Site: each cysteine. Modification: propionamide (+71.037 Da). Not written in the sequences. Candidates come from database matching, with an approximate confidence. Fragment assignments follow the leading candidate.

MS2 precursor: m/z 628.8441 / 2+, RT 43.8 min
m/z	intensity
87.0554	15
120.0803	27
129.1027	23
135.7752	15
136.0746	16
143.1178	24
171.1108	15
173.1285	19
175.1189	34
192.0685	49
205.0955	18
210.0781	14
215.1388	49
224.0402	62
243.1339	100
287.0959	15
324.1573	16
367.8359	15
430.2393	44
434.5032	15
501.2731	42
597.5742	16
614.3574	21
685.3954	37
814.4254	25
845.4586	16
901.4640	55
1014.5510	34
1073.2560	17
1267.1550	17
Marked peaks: 175.1189: y1; 430.2393: y4; 501.2731: y5; 614.3574: y6; 685.3954: y7; 814.4254: y8; 901.4640: y9; 1014.5510: y10; 243.1339: b2; 215.1388: a2
Proposed sequence: LEISEALAPGTR
ID confidence: 0.99
Close rivals: none in contention
Formula: C54H93N15O19
Monoisotopic mass: 1255.6772 Da
Error: -2.8 ppm
Matched intensity: 51%
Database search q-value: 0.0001
Species: Mus musculus
Neutral mass: 1255.674 Da
Stretches of unproven order: L1-E2, P9-T11

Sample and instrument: Organism(s): Mus musculus. Sample conditions: strain: NIH-3T3; material: fibroblast cells; treatment: retroviral transduction of ARHGAP36-LAP; time: 24 hours after transduction; medium: DMEM with 10% calf serum; extract: LAP tandem affinity purification (anti-GFP and S-protein beads), on-bead digest. Proteins were subjected to digestion with trypsin.